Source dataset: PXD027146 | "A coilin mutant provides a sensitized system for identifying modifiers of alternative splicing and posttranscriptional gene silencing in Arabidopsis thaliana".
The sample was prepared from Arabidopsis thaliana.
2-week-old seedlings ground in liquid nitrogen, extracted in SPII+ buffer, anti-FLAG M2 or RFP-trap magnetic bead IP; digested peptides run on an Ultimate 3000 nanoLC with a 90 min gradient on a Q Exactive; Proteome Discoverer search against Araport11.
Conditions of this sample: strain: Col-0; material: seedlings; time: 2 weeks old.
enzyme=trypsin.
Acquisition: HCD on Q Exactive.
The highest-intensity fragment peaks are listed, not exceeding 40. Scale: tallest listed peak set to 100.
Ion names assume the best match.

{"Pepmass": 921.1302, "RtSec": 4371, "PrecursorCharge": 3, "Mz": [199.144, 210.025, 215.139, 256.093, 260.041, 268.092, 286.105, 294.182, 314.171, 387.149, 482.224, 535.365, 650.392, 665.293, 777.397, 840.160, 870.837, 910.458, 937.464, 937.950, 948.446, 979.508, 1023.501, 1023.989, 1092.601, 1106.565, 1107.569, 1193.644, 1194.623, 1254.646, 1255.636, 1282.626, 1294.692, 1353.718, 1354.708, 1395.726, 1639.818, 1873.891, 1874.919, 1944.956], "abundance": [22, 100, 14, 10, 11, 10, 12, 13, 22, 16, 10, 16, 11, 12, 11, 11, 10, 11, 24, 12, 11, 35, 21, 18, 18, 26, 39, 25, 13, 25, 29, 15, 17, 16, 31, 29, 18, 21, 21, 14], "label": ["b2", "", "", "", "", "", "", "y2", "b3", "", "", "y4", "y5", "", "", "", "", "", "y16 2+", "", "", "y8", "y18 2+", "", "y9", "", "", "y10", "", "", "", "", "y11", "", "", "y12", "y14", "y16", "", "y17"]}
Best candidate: VVDSTTITASFDETTTLDDVDKLFK
Certainty: confident, 99%
Next best: none found
PTMs: none
Error: +3.4 ppm
Matched intensity: 38%
Bonds covered: 14 of 24
Precursor neutral mass: 2760.369 Da